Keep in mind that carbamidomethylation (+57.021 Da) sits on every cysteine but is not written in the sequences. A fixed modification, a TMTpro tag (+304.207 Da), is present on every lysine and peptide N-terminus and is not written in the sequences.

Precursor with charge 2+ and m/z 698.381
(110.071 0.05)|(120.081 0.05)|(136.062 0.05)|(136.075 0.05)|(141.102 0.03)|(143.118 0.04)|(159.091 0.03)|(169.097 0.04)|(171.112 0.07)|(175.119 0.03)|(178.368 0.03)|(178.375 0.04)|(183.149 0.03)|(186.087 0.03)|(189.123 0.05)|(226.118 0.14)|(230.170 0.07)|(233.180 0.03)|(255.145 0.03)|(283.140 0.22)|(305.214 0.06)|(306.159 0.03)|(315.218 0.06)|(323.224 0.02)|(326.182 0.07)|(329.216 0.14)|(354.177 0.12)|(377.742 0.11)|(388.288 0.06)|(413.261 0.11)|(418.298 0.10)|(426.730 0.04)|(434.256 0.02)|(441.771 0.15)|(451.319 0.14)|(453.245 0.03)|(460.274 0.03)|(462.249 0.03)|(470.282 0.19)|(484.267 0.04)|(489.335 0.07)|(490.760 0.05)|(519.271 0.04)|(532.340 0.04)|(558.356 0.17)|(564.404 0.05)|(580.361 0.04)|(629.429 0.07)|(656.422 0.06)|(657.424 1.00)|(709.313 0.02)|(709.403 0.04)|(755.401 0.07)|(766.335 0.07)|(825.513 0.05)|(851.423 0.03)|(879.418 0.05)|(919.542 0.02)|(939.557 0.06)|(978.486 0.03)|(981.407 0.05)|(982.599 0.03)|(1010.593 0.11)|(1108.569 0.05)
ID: LAS[Phospho]VPAGGAVAV
ID confidence: 99%
Not ruled out: none
Mods: phosphorylation on S3; Formula: C53[13C]7H104N13[15N]2O20P; Calculated monoisotopic mass: 1394.7495 Da; Backbone bonds with an ion: 5 of 11; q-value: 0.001
Annotated peaks: 189.123 -> y2+, 418.298 -> b1+, 489.335 -> b2+, 755.401 -> b4+, 1108.569 -> b9+, 171.112 -> y2-H2O+, 558.356 -> b3-H3PO4+, 657.424 -> b4-H3PO4+, 825.513 -> b6-H3PO4+, 939.557 -> b8-H3PO4+, 1010.593 -> b9-H3PO4+, 186.087 -> AGG internal, 226.118 -> PAG internal, 283.140 -> PAGG internal, 354.177 -> PAGGA internal, 453.245 -> PAGGAV internal, 305.214 -> tag ion

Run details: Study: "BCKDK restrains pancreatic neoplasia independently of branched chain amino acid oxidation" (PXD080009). The sample was obtained from Mus musculus. Experimental condition: material: pancreas tissue; extract: phosphopeptide enrichment (Fe-NTA). enzyme=trypsin. Acquisition details: instrument Orbitrap Fusion Lumos, fragmentation HCD.